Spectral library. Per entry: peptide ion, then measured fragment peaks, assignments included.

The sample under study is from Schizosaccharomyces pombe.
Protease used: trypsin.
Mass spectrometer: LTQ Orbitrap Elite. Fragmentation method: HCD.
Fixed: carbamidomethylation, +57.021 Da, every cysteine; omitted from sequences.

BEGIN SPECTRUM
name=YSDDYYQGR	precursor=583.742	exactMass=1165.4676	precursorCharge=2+
mz         Rel. Int.  Ion
--------------------------------
136.075    100        imm Y
136.083    1
175.118    2          y1
178.086    5
203.066    2          internal SD
205.099    1
223.108    36         a2
231.062    1          internal DD
232.140    11         y2
233.092    2          b2-18
251.102    24         b2
318.093    4          internal SDD
343.176    2          y3-17
348.119    5          b3-18
360.199    12         y3
366.128    5          b3
394.126    1          internal DDY
435.153    1
436.137    1
453.162    1          a4
463.148    2          b4-18
464.135    1
481.156    9          b4
502.210    2          y8(2+)
523.262    30         y4
557.185    1          internal DDYY
566.224    1
574.736    4          prec-18(2+)
575.230    2          prec-17(2+)
598.214    2
599.204    1
616.224    6          a5
626.208    2          b5-18
644.220    4          b5
686.326    23         y5
801.353    20         y6
898.367    1          y7-18
899.360    1          y7-17
916.379    68         y7
916.508    1
985.399    7          y8-18
1003.411   62         y8
1003.560   1
1013.395   5
END SPECTRUM
Conf.: 99%

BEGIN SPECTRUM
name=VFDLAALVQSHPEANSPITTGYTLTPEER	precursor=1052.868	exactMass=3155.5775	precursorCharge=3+
mz         Rel. Int.  Ion
--------------------------------
219.149    47         a2
247.144    28         b2
304.160    11         y2
362.171    79         b3
399.222    14         internal SPIT
447.212    14
475.257    23         b4
518.264    13
530.256    96         y4
546.292    38         b5
617.330    49         b6
631.302    65         y5
730.413    50         b7
739.379    33         y13(2+)
739.882    42         b14(2+)
744.387    36         y6
829.485    24         b8
840.425    17         b16(2+)
840.924    23         b16(2+) M+1
845.435    68         y7
945.993    17
988.986    23
996.508    13
1008.498   39         y8
1038.034   21         b20-17(2+)
1041.198   15
1047.208   14
1047.526   27
1057.518   18
1065.521   80         y9
1067.047   14
1100.536   13         y20(2+)
1101.029   26         y20(2+) M+1
1156.054   20         y21-17(2+)
1164.560   19         y21(2+)
1165.058   42         y21(2+) M+1
1166.568   46         y10
1181.626   12         b11
1205.587   18         y22-17(2+)
1214.099   25         y22(2+)
1214.593   76
1255.138   16         b24-17(2+)
1264.147   20
1267.617   51         y11
1268.619   52         y11 M+1
1271.138   53
1297.645   20         y24-17(2+)
1305.685   16
1306.161   45         y24(2+)
1306.656   100        y24(2+) M+1
1314.196   13
1314.669   32
1341.710   14
1342.174   85
1398.718   17
1456.229   49
1477.751   23         y13
1478.756   37         b14
1592.806   15         b15
1593.807   18         b15 M+1
1679.844   32         b16
1680.845   45         b16 M+1
1889.999   12
1890.985   18
END SPECTRUM
Conf.: 99%

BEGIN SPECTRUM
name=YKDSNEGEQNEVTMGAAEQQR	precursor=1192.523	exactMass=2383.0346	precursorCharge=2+
mz         Rel. Int.  Ion
--------------------------------
127.675    6
132.500    55
132.510    14
132.556    62
132.566    20
132.612    45
132.622    14
139.728    6
149.062    7
153.186    6
175.118    14         y1
177.928    7
178.477    7
181.012    6
182.324    6
186.373    6
191.896    6
202.821    6
204.452    6
238.897    7
291.817    6
292.162    8          b2
296.815    6
311.956    7
312.321    6
379.195    8          a3
384.541    7
407.190    12         b3
431.232    21         y3
435.103    8
453.520    6
524.915    7
530.358    11
557.305    8
560.271    10         y4
562.923    7
630.798    7
631.311    22         y5
702.350    12         y6
703.329    9
737.306    20         b6
759.373    41         y7
890.404    18         y8
923.364    17         b8
966.587    7
991.461    52         y9
1051.413   14         b9
1090.512   20         y10
1110.951   11
1170.998   13
1183.526   29         prec-18(2+)
1184.012   100        prec-17(2+)
1219.530   11
1294.487   18         b11
1333.606   11         y12
1393.584   31         b12
1394.563   21
1461.620   17
1494.593   12         b13
1625.616   15
1626.643   21
1647.757   30         y15
1648.682   15
1825.724   11
END SPECTRUM
Conf.: 99%